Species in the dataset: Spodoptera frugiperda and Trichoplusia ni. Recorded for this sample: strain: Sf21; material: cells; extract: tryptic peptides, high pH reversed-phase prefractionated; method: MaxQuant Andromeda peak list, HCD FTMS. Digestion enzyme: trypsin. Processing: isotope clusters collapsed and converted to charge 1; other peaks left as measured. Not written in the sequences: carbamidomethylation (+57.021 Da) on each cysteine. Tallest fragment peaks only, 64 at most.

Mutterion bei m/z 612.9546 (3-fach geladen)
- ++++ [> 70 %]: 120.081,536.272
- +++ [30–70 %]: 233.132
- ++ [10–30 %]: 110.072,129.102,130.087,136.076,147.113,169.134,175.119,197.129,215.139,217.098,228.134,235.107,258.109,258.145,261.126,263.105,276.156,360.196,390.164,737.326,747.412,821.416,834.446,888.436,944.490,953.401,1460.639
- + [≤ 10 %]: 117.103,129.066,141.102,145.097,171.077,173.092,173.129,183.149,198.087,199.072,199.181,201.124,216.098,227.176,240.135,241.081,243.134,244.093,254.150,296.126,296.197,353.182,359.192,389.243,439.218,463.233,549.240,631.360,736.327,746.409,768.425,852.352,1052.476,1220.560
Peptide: M(+15.99)LVQEYECHEILEK
Est. probability: 99%
Monoisotopic mass: 1835.8434 Da; Error: -0.8 ppm; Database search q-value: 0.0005; Observed mass: 1835.842 Da; Order not fixed by the main ion series: M1-L2, Q4-E5, Y6-C8, E10-I11
Peak identities:
  147.113 y1+
  276.156 y2+
  389.243 y3+
  631.360 y5+
  768.425 y6+
  1220.560 y9+
  261.126 b2+
  360.196 b3+
  129.102 y1-H2O+
  130.087 y1-NH3+
  258.145 y2-H2O+
  1460.639 y11-NH3+
  197.129 b2-CH4SO+
  296.197 b3-CH4SO+
  233.132 a2+
  110.072 imm H
  136.076 imm Y